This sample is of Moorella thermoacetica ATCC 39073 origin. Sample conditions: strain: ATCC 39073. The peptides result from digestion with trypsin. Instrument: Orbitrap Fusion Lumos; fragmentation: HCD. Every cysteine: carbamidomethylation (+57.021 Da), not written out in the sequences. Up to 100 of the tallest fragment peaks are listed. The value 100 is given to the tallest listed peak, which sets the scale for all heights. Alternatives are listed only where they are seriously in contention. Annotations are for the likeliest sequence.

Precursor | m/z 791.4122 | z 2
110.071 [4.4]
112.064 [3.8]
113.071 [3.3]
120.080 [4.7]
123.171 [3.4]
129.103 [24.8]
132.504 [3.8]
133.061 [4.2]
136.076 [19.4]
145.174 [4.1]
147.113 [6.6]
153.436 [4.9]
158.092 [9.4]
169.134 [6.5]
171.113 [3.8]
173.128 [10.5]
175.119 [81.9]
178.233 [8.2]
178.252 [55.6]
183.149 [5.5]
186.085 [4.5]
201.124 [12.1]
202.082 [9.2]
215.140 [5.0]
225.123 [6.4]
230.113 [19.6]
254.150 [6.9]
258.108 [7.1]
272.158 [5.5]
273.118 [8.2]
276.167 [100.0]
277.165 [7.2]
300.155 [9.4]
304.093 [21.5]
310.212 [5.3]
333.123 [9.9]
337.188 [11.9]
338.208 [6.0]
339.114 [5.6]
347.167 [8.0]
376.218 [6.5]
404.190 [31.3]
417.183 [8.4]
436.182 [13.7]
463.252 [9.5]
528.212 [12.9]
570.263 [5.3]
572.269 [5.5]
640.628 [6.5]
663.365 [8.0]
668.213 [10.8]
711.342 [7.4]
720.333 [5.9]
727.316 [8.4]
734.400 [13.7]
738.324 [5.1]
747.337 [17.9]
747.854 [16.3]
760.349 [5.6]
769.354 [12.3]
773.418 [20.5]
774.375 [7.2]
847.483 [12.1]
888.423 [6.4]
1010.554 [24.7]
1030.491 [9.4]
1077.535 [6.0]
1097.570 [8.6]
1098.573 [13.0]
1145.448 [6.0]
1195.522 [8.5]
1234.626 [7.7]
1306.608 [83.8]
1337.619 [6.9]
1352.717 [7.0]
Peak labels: 147.113 [y1], 376.218 [y4], 463.252 [y5], 663.365 [y7], 734.400 [y8], 847.483 [y9], 1010.554 [y10], 1352.717 [y13], 230.113 [b2], 572.269 [b5], 129.103 [y1-H2O], 201.124 [y2-NH3], 136.076 [Y immonium]
First choice: TQENVYLASLSTGAK [high]
Modified residues: none
Calculated mass: 1580.8046 Da
Precursor mass error: +3.3 ppm
Intensity explained: 17%
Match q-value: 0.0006